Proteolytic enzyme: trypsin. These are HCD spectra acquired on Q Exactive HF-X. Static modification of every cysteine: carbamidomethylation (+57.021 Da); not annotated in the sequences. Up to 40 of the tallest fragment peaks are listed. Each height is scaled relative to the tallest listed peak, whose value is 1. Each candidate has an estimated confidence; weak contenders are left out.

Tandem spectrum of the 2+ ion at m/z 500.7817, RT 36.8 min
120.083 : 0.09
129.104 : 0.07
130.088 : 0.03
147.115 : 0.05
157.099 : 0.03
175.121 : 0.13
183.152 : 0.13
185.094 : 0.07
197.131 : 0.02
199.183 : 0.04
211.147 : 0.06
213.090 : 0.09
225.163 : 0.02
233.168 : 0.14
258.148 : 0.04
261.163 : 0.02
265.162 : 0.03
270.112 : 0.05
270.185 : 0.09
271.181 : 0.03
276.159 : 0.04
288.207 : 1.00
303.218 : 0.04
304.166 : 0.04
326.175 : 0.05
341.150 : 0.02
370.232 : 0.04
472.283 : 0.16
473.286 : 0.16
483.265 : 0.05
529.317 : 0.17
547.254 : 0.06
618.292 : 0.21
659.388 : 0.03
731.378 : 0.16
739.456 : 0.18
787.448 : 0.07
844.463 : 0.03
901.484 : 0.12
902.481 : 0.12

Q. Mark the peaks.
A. a2 (129.104), b2 (157.099), y1 (175.121), b3 (270.185), y2 (304.166), y4 (547.254), y5 (618.292), y6 (731.378), y7 (844.463), y8 (901.484), y8+i (902.481)

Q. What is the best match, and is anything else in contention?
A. VGLLANEER
ID confidence: 0.99

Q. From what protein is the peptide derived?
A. Threonylcarbamoyl-AMP synthase (CKN69_01320, A0A7Z8D0W4, Carnobacterium divergens), residues 261 to 269 (other genes whose proteins hold it: 1).

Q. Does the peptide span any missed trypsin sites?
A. It has none.